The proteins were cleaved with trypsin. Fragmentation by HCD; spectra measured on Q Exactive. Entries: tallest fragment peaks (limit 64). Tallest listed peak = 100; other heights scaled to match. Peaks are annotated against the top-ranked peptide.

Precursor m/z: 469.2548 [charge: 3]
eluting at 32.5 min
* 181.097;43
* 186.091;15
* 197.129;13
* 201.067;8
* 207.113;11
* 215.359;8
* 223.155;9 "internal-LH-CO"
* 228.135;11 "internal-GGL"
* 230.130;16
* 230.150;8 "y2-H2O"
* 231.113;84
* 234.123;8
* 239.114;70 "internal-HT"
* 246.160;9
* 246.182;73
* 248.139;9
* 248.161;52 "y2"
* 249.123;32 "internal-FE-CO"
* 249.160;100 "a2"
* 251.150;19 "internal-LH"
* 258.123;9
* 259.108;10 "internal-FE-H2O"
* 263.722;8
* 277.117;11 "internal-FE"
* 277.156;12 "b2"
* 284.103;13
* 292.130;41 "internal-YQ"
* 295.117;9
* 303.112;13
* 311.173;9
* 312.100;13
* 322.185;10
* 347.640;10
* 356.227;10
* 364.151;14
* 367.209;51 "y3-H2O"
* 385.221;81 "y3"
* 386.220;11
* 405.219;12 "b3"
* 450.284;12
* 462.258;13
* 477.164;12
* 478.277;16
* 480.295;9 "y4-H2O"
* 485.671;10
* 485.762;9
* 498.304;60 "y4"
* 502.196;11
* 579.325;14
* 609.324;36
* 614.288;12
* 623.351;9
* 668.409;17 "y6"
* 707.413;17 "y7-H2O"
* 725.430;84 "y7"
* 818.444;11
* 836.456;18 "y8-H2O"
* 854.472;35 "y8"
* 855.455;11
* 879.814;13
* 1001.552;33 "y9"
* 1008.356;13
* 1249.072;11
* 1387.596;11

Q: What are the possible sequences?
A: IYQFEGGLLHTK (confident)

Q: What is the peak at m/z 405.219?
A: m/z 405.219 corresponds to b3, i.e. the first 3 residues (IYQ), charge 1+.

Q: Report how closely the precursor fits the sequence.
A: The computed m/z is 469.2540; the error is therefore +1.7 ppm.

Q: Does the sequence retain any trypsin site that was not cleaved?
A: Count: 0.

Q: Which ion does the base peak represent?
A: The ion a2 accounts for m/z 249.160: the first 2 residues (IY), charge 1+, minus CO.